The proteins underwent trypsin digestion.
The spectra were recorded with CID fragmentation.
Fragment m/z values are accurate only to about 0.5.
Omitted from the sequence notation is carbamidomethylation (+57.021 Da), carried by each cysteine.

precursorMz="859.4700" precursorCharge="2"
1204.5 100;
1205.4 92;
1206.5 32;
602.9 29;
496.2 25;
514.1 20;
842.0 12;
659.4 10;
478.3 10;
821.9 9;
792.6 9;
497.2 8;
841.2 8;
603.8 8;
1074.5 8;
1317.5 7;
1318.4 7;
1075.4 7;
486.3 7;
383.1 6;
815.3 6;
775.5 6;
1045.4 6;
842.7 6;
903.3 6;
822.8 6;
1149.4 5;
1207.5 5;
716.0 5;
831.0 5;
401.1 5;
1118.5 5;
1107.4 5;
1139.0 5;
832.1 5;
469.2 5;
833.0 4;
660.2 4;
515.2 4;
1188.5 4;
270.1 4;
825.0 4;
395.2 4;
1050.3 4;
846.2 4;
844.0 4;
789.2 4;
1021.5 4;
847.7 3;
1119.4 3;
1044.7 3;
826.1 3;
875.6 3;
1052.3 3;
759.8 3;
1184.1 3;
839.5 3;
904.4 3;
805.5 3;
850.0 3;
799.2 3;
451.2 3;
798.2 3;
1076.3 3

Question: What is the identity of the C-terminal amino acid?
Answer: Arginine (R)

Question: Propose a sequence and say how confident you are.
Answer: TSVLLPGFQQDLIMR
ID confidence: very high, 99%

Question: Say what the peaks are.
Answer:
270.1	b3-H2O
383.1	b4-H2O
486.3	a5
496.2	b5-H2O
497.2	b5-H2O 13C
514.1	b5
602.9	y10 2+
659.4	y11 2+
815.3	b8
903.3	y7
904.4	y7 13C
1050.3	y8
1107.4	y9
1204.5	y10
1205.4	y10 13C
1317.5	y11
1318.4	y11 13C

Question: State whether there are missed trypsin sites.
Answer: Zero.

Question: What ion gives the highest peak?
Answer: Ion: y10. m/z: 1204.5. Corresponds to the last 10 residues (PGFQQDLIMR), charge 1+.

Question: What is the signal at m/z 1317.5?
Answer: m/z 1317.5 = y11; the last 11 residues (LPGFQQDLIMR), charge 1+.